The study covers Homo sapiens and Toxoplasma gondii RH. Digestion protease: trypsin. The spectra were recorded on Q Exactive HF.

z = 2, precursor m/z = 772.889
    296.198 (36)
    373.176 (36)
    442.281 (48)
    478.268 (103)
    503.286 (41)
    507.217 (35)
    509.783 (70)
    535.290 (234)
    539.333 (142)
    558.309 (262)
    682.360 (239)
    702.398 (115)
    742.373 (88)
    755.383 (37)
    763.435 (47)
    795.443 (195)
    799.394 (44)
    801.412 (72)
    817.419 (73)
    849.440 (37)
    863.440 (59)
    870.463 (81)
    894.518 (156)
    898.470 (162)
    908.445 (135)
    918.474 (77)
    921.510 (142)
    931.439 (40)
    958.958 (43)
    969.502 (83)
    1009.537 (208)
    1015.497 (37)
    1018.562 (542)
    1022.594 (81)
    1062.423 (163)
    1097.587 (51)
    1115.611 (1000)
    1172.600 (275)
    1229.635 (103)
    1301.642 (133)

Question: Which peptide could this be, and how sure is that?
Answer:
1. SGVEYDVLFGPAYK (99%)

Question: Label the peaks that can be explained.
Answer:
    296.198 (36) [?]
    373.176 (36) [b4]
    442.281 (48) [?]
    478.268 (103) [y4]
    503.286 (41) [?]
    507.217 (35) [?]
    509.783 (70) [?]
    535.290 (234) [y5]
    539.333 (142) [?]
    558.309 (262) [?]
    682.360 (239) [y6]
    702.398 (115) [?]
    742.373 (88) [?]
    755.383 (37) [?]
    763.435 (47) [?]
    795.443 (195) [y7]
    799.394 (44) [?]
    801.412 (72) [?]
    817.419 (73) [?]
    849.440 (37) [?]
    863.440 (59) [?]
    870.463 (81) [?]
    894.518 (156) [y8]
    898.470 (162) [?]
    908.445 (135) [?]
    918.474 (77) [?]
    921.510 (142) [?]
    931.439 (40) [?]
    958.958 (43) [?]
    969.502 (83) [?]
    1009.537 (208) [y9]
    1015.497 (37) [?]
    1018.562 (542) [?]
    1022.594 (81) [?]
    1062.423 (163) [?]
    1097.587 (51) [?]
    1115.611 (1000) [?]
    1172.600 (275) [y10]
    1229.635 (103) [?]
    1301.642 (133) [y11]

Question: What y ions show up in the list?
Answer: y4, y5, y6, y7, y8, y9, y10 and y11.

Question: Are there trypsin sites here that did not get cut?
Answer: There are none.

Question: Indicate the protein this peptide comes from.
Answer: orotate phosphoribosyltransferase (BN1205_074590, B9PKU3, Toxoplasma gondii), residues 92 to 105.

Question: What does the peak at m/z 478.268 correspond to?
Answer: m/z 478.268 is identified as y4, representing the last 4 residues (PAYK), charge 1+.